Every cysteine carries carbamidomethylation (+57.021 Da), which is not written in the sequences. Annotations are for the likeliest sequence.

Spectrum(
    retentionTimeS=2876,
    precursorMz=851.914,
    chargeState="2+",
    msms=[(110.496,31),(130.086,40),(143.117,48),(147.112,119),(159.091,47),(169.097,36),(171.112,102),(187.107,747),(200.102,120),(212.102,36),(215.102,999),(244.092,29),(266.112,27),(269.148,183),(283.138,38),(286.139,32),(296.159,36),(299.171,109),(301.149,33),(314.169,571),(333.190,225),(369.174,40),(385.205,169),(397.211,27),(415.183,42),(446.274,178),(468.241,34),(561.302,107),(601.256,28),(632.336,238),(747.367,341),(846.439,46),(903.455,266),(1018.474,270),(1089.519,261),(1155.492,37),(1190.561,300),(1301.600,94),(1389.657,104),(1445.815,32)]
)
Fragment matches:
215.102 b2
187.107 a2
314.169 b3
747.367 y6
1190.561 y11
1018.474 y9
903.455 y8
1089.519 y10
632.336 y5
333.190 y2
446.274 y3
385.205 b4
200.102 internal AQ
147.112 y1
299.171 internal VAQ
561.302 y4
1389.657 y13
171.112 internal VA
1301.600 y12-NH3
143.117 internal VA-CO
159.091 Imm-W
846.439 y7
415.183 internal DADL
130.086 y1-NH3
283.138 internal AQT-H2O
296.159 b3-H2O
301.149 internal AQT
286.139 internal VDA
244.092 internal ADG
Interpretation: DVVAQTADGVDADLWK, confident
Mods: none; Monoisotopic mass: 1701.8210 Da; Bond coverage: 14 of 15; From protein: Multivesicular body subunit 12B (MVB12B, Q9H7P6); Residues: 67-82; Measured neutral mass: 1701.813 Da; Order not fixed by the main ion series: D1-V2

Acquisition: The sample originates from Homo sapiens. Precursors were fragmented using HCD.